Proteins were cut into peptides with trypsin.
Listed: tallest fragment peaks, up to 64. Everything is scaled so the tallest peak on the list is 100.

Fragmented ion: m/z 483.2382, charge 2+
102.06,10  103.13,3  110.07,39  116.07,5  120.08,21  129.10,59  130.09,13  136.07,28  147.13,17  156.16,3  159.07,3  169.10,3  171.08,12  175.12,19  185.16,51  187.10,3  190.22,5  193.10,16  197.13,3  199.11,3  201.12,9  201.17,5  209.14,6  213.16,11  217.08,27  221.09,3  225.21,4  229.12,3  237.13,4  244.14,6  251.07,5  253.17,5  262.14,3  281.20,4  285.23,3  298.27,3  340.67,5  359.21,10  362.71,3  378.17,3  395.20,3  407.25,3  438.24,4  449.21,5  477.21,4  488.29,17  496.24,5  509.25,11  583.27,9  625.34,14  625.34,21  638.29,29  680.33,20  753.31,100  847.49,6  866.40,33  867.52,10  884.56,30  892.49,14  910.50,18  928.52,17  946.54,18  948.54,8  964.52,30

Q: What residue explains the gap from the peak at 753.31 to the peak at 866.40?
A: Measured gap 113.09 versus residue mass 113.08: a match to leucine or isoleucine (L/I).

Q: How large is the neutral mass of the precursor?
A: Take the m/z, subtract 1.00728, multiply what remains by 2, and you get 964.462 Da.

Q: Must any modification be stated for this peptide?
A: No modifications to list.

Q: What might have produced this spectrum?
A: VLDENYGR, probability 0.99

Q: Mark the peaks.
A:
y6 753.31
y7 866.40
y5 638.29
Y immonium 136.07
y1 175.12
y4 509.25
b2 213.16
E immonium 102.06
y3 395.20
y3-17 378.17

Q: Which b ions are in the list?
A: b2.

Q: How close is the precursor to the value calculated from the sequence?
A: The mass error is +0.5 ppm, as the calculated m/z is 483.2380.

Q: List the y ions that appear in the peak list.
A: y1, y3, y4, y5, y6 and y7.

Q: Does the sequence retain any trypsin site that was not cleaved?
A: No.